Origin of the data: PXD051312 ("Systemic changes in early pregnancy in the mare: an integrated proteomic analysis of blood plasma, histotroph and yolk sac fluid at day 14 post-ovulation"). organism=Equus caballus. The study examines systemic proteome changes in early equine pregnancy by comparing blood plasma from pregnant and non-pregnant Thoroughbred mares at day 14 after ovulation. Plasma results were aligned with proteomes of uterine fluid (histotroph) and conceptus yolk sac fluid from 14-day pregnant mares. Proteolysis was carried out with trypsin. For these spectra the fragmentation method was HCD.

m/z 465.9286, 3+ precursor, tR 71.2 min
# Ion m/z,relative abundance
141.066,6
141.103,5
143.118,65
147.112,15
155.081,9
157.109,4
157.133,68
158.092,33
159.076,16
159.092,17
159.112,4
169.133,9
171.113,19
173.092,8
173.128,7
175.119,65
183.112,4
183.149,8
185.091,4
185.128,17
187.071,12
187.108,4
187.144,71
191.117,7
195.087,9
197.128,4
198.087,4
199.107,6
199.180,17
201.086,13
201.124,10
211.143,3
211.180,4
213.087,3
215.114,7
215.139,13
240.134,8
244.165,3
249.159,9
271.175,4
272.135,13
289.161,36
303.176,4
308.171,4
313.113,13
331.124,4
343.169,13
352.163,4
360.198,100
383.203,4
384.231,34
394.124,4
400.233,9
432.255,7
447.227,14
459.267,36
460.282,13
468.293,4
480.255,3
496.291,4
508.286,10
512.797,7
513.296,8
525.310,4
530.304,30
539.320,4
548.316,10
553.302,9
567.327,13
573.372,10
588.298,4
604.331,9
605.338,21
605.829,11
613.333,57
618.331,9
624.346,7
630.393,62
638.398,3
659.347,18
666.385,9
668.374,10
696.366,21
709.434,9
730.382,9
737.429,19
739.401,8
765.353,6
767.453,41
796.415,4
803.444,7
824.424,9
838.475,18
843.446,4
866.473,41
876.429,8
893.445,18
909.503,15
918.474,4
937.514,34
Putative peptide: ALDASGLHGLTALR as its M+1 isotope
Confidence in the match: 75%
Not ruled out: anything else [25%]
Peaks accounted for: 157.13 -> a_2+, 175.12 -> y_1+, 630.39 -> y_6+, 767.45 -> y_7+, 384.23 -> y_7++, 158.09 -> y_1-NH3+, 185.13 -> b_2+, 460.28 -> y_4+, 605.83 -> y_12++, 573.37 -> y_5+, 548.32 -> y_11++, 513.30 -> y_10++ iso1, 512.80 -> y_10++, 432.26 -> y_8-NH3++, 331.12 -> int DASG, 383.20 -> b_8++, 157.11 -> y_1-H2O+, 308.17 -> int GLH, 271.18 -> y_2-NH3+